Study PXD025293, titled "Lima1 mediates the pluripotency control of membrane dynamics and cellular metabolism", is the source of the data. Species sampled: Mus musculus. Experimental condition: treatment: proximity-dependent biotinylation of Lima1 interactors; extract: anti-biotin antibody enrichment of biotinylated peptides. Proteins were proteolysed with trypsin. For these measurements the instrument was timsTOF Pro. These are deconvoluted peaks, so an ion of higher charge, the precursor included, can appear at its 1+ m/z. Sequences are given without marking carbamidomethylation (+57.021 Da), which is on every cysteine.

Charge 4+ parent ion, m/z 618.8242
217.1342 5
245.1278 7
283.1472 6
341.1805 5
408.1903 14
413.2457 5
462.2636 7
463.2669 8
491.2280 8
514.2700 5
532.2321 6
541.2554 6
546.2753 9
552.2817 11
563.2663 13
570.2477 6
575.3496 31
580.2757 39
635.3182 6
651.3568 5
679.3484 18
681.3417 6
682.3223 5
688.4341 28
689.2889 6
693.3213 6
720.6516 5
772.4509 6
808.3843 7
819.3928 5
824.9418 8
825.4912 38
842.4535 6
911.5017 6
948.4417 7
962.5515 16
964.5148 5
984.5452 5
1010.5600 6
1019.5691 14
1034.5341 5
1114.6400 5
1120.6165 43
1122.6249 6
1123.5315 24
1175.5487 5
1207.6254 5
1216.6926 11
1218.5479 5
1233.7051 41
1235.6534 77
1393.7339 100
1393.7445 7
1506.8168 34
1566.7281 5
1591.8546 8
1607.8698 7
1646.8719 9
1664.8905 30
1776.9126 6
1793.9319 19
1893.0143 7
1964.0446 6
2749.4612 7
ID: PFYTAVEGTLCLTGHHLILSSR, high, 99%
Theoretical neutral mass: 2471.2631 Da; Error: +1.8 ppm; Bonds covered: 17 of 21; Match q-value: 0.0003; Order not shown by the fragments: P1-F2, L19-R22
Ion assignments: y4 at 462.2636, y5 at 575.3496, y6 at 688.4341, y7 at 825.4912, y7++ at 413.2457, y8 at 962.5515, y9 at 1019.5691, y10 at 1120.6165, y11 at 1233.7051, y12 at 1393.7339, y13 at 1506.8168, y14 at 1607.8698, y15 at 1664.8905, y16 at 1793.9319, y17 at 1893.0143, y18 at 1964.0446, b2 at 245.1278, b3 at 408.1903, b5 at 580.2757, b6 at 679.3484, b7 at 808.3843, y15-H2O at 1646.8719, y16-NH3 at 1776.9126, b4-H2O at 491.2280, b9-H2O at 948.4417, a2 at 217.1342, a5 at 552.2817